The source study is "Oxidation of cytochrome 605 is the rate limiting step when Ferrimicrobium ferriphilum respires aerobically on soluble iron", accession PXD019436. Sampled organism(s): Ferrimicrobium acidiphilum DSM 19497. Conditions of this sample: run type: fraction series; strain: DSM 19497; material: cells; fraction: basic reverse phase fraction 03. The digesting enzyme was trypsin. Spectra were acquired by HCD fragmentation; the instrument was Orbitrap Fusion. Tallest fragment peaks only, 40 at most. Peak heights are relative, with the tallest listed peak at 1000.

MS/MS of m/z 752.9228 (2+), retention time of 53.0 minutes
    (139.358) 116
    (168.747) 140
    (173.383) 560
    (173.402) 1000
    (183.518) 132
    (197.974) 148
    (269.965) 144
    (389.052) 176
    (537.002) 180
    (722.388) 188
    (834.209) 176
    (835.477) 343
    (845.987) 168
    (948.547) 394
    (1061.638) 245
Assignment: GDGTLLLLFESAIR
Confidence in the match: 0.90
Alternative assignments: n/a
Mods: none; Formula: C68H113N17O21; Calculated mass: 1503.8297 Da; Mass error: +0.9 ppm; Explained intensity: 28%; Backbone bonds with an ion: 4 of 13; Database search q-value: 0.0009; From protein: Peptide chain release factor 3 (prfC, A0A0D8FVX0); Location: 497-510; Measured neutral mass: 1503.831 Da; Residues the ladder does not order: G1-L5, F9-R14
Ion assignments:
    (139.358) 116 "?"
    (168.747) 140 "?"
    (173.383) 560 "?"
    (173.402) 1000 "?"
    (183.518) 132 "?"
    (197.974) 148 "?"
    (269.965) 144 "?"
    (389.052) 176 "?"
    (537.002) 180 "?"
    (722.388) 188 "y6"
    (834.209) 176 "?"
    (835.477) 343 "y7"
    (845.987) 168 "?"
    (948.547) 394 "y8"
    (1061.638) 245 "y9"